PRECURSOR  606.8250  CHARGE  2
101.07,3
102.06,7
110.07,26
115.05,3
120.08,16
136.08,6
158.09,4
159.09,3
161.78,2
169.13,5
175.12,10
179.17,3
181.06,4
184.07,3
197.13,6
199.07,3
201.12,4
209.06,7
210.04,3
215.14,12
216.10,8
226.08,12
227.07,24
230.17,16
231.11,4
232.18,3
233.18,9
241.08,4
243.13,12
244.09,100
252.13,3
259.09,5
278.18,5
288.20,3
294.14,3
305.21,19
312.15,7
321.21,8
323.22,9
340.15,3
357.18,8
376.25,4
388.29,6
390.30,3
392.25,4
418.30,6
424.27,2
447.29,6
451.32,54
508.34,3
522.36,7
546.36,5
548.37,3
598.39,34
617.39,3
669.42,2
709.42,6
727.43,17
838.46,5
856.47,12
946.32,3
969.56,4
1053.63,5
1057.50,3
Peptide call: DQLEEFK[TMTpro]
Confidence: 0.50
Alternative assignments: DQIEEFK[TMTpro] (0.50)
The I/L forms fit the peaks equally well.
Measured neutral mass: 1211.635 Da
Ion assignments for the leading candidate: 451.32 = y1; 598.39 = y2; 727.43 = y3; 856.47 = y4; 969.56 = y5; 244.09 = b2; 357.18 = b3; 709.42 = y3-H2O; 838.46 = y4-H2O; 226.08 = b2-H2O; 227.07 = b2-NH3; 340.15 = b3-NH3; 216.10 = a2; 215.14 = internal-LE-CO; 241.08 = internal-EE-H2O; 243.13 = internal-LE; 259.09 = internal-EE; 101.07 = Imm-Q; 102.06 = Imm-E; 120.08 = Imm-F; 305.21 = cleaved tag

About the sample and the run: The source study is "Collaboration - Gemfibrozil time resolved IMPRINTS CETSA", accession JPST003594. The material is from Homo sapiens. Experimental condition: strain: PC3; fraction: 17. Digested with trypsin. Fragmentation was carried out by HCD, with Q Exactive as the instrument.